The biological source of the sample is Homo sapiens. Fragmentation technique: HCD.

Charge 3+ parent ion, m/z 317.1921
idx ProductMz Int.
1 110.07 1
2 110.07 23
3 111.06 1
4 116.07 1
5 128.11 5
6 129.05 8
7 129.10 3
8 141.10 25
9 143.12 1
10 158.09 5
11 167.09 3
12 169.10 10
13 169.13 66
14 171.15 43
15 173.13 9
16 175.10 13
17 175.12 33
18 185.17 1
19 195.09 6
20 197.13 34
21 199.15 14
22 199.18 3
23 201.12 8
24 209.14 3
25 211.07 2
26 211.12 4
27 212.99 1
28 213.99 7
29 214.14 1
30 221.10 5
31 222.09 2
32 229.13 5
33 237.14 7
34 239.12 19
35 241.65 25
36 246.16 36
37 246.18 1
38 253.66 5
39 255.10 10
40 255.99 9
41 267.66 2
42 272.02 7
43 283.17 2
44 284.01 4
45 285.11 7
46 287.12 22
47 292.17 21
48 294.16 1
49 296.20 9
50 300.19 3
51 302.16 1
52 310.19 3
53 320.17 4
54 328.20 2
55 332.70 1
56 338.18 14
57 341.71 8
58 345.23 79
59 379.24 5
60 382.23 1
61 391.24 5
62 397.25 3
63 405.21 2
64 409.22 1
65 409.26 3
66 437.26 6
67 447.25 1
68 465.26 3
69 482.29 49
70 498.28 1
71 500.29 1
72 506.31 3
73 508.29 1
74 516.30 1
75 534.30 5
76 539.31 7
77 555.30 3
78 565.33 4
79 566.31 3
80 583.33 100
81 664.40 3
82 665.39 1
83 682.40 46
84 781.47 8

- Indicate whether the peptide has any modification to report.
  No modification to report.

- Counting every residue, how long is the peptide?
  Its length is 9 residues.

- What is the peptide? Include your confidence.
  APVVTHVAR
Confidence: almost certain, 99%
Competing matches: none found

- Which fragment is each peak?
  y1 = 175.12, y2 = 246.16, y3 = 345.23, y4 = 482.29, y4++ = 241.65, y5 = 583.33, y5++ = 292.17, y6 = 682.40, y6++ = 341.71, y7 = 781.47, y7++ = 391.24, b2 = 169.10, y1-NH3 = 158.09, y2-NH3 = 229.13, y3-NH3 = 328.20, y4-NH3 = 465.26, y5-H2O = 565.33, y5-H2O++ = 283.17, y6-H2O = 664.40, y6-H2O++ = 332.70, y7-H2O++ = 382.23, a2 = 141.10, internal PV-CO = 169.13, internal VV-CO = 171.15, internal VT-CO = 173.13, internal PV = 197.13, internal VV = 199.15, internal VT = 201.12, internal HV-CO = 209.14, internal TH-CO = 211.12, internal TH-H2O = 221.10, internal HV = 237.14, internal TH = 239.12, internal PVV = 296.20, internal VVT = 300.19, internal VTH-H2O = 320.17, internal VTH = 338.18, internal PVVT = 397.25, internal VVTH = 437.26, internal PVVTH = 534.30, immonium H = 110.07